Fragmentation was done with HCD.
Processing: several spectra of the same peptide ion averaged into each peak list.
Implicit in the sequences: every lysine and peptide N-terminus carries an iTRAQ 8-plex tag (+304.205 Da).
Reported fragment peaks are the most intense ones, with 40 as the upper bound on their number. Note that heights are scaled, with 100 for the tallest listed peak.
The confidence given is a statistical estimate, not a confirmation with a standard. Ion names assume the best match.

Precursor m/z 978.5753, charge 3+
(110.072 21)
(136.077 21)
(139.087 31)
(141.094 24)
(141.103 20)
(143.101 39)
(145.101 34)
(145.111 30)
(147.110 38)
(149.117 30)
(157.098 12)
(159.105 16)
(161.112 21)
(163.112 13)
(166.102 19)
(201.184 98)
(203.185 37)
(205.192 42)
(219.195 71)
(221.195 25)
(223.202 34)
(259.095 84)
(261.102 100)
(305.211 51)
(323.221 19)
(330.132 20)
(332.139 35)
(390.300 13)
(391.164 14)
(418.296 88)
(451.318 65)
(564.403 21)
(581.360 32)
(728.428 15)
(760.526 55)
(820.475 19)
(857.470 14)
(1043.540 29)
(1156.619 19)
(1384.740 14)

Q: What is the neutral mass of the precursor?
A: With 1.00728 as the proton mass, (m/z − 1.00728) × 3 = 2932.704 Da.

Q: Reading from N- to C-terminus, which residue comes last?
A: Lysine, symbol K.

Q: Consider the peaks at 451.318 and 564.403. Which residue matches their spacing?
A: The distance between the peaks is 113.085, which fits the residue mass of leucine or isoleucine (L/I), 113.084.

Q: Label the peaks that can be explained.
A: y1 +K (451.318) | y2 +I (564.403) | y4 +PV (760.526) | b1 +L (418.296) | b2 +Y (581.360) | b3 +F (728.428) | b4 +E (857.470) | b6 +GE (1043.540) | b7 +L (1156.619) | b9 +ID (1384.740) | a1 (390.300) | imm. Y (136.077) | cleaved tag (305.211)

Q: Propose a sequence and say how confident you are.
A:
1. LYFEGELIDAATNKPVIK, probability 99%

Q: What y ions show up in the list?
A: y1, y2 and y4.